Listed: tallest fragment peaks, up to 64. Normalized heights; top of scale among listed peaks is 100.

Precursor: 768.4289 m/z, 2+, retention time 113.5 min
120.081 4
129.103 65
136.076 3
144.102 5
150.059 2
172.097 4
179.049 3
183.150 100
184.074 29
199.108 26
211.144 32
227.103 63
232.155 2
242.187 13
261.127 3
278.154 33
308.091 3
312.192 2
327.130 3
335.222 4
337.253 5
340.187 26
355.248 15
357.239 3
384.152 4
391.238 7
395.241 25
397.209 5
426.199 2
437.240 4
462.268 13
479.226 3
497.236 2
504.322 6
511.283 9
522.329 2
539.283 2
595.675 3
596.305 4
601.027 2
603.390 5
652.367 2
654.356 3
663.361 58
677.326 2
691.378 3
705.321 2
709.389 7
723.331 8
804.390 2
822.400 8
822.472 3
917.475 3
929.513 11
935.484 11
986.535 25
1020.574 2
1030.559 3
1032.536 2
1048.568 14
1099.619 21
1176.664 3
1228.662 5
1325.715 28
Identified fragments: {"150.059": "y1", "183.150": "a2", "199.108": "internal-PE-CO", "211.144": "b2", "227.103": "internal-PE", "242.187": "internal-LK", "261.127": "y2-NH3", "278.154": "y2", "327.130": "internal-PND", "340.187": "internal-IPE", "384.152": "internal-GPND", "391.238": "y3", "397.209": "internal-PELG", "426.199": "internal-PNDV", "437.240": "b4", "504.322": "y4", "539.283": "internal-PNDVL", "603.390": "y5", "652.367": "internal-PNDVLL", "654.356": "y12-H2O^2", "663.361": "y12^2", "929.513": "y8", "986.535": "y9", "1032.536": "b10", "1099.619": "y10", "1228.662": "y11", "1325.715": "y12"}
Call: PIPELGPNDVLLKM (prob. 0.99)
Modifications: none | Elemental formula: C70H118N16O20S | Theoretical neutral mass: 1534.8429 Da | Precursor mass error: +0.2 ppm | Backbone bonds with an ion: 10 of 13 | Neutral mass: 1534.843 Da

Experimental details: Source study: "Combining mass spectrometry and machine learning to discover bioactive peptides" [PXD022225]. The sample material stems from Mus musculus. Experimental condition: material: liver; strain: C57BL/KS; genotype: Lepr db/+; health: lean control; time: age 15 weeks. No digest: the peptides were measured without adding a protease. Fragmentation mode: HCD.